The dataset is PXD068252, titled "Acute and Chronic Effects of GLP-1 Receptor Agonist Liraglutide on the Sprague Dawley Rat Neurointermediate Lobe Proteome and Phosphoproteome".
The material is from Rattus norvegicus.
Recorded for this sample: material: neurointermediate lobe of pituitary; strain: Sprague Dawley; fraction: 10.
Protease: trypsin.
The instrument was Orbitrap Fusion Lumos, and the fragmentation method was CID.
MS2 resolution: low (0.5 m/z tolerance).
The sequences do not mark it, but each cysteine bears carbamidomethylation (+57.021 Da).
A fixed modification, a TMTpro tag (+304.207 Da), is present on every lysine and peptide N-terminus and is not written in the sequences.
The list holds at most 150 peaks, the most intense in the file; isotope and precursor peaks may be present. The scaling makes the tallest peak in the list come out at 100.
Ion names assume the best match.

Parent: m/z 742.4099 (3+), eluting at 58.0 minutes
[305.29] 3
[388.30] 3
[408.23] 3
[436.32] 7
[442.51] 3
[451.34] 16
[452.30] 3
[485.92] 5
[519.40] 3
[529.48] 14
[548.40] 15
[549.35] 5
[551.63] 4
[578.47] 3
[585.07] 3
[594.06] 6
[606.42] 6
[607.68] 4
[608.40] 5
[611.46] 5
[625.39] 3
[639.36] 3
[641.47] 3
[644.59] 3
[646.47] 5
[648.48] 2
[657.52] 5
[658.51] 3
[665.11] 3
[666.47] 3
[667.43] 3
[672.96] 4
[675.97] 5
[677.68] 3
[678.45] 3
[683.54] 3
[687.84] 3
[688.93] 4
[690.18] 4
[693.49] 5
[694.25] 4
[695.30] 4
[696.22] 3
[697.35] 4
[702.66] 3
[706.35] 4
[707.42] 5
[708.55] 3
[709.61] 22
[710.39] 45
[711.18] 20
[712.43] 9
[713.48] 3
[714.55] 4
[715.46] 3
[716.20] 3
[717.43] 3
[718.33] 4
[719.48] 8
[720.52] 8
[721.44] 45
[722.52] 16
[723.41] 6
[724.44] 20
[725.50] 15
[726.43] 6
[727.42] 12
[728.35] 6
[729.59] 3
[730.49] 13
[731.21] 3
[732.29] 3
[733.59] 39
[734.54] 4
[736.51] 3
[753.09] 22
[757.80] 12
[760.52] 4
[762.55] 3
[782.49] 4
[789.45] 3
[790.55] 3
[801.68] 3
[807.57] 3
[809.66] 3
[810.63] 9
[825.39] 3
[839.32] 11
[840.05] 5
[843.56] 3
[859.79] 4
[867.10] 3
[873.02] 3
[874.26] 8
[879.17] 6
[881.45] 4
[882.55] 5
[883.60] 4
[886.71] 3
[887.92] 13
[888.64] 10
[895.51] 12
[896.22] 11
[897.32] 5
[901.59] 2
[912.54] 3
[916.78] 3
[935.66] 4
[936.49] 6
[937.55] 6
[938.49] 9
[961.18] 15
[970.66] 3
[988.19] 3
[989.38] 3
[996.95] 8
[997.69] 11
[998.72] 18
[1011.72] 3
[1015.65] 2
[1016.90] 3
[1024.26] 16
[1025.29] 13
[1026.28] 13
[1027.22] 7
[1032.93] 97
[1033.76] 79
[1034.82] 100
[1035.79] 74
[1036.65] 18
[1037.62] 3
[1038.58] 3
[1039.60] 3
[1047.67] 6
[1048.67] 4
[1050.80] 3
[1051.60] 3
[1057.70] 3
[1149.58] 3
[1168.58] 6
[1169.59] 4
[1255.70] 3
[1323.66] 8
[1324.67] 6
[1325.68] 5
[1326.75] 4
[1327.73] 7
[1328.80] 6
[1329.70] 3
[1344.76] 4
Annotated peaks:
- b(1), 436.32
- y(1), 451.34
- y(1) M+1, 452.30
- y(4)^2, 529.48
- b(3), 606.42
- b(4), 721.44
- b(4) M+1, 722.52
- y(8)^2, 753.09
- y(9)^2, 810.63
- b(5), 881.45
- b(11)^2, 887.92
- y(11)^2, 895.51
- b(6), 938.49
- y(3), 970.66
- y(4), 1057.70
- y(7), 1344.76
Ranking: {"MGLDCGTESSKK": "probable"}
Modified residues: only the fixed ones | Molecular formula: C75[13C]21H164N18[15N]6O30S2 | Calculated mass: 2224.2013 Da | Precursor error: +2.9 ppm | Cleavages seen: 8 of 11 | Protein match: Phosphoglycerate kinase 1 (Pgk1, P16617) | Residues: 312-323 | Order taken from the database: G2-L3, T7-E8, S10-K11